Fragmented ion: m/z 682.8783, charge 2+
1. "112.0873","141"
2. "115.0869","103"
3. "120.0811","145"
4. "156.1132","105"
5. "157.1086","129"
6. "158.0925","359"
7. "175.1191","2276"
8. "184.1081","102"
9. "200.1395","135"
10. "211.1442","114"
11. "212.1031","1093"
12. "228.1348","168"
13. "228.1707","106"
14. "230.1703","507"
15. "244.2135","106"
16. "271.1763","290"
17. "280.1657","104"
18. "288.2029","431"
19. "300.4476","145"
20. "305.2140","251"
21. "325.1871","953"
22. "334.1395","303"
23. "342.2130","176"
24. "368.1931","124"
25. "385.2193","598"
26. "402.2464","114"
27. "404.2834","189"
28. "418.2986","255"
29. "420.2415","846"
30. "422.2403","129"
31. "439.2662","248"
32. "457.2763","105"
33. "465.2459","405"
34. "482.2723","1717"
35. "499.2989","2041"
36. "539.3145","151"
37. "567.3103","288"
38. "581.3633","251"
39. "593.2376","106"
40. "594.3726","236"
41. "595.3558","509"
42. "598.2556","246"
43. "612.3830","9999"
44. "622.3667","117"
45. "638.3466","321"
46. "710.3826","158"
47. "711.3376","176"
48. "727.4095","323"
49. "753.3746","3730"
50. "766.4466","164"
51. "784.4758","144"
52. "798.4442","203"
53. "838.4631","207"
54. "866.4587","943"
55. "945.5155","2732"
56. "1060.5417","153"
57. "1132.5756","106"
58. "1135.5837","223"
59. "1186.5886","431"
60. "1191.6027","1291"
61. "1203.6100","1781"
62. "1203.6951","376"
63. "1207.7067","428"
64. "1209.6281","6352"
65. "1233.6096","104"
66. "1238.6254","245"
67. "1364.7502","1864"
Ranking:
#1 [TMTpro]-DFADIPNLR, probability 0.99
PTMs: a TMTpro tag on the N-terminus
Elemental formula: C55[13C]7H98N14[15N]2O18
Calculated mass: 1363.7421 Da
Precursor mass error: -0.0 ppm
Bond coverage: 8 of 8
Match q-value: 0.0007
Protein match: Mimecan (OGN, P20774)
Location: 138-146
Organism: Homo sapiens
Ion assignments: [(112.0873, "R-NH3 immonium"), (120.0811, "F immonium"), (157.1086, "y1-H2O"), (158.0925, "y1-NH3"), (175.1191, "y1"), (184.1081, "int. PN-CO"), (200.1395, "int. NL-CO"), (211.1442, "int. IP"), (212.1031, "int. PN"), (228.1348, "int. NL"), (271.1763, "y2-NH3"), (288.2029, "y2"), (305.2140, "tag ion"), (325.1871, "int. IPN"), (334.1395, "int. FAD"), (385.2193, "y3-NH3"), (402.2464, "y3"), (420.2415, "b1"), (482.2723, "y4-NH3"), (499.2989, "y4"), (539.3145, "a2"), (567.3103, "b2"), (595.3558, "y5-NH3"), (612.3830, "y5"), (638.3466, "b3"), (710.3826, "y6-NH3"), (727.4095, "y6"), (753.3746, "b4"), (798.4442, "y7"), (838.4631, "a5"), (866.4587, "b5"), (945.5155, "y8"), (1364.7502, "parent")]

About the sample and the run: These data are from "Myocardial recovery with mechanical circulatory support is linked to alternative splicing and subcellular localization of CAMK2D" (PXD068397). The sample was prepared from Homo sapiens. The proteins were cleaved with trypsin. What were the spectra measured on? Q Exactive HF-X. These are deconvoluted peaks, so an ion of higher charge, the precursor included, can appear at its 1+ m/z.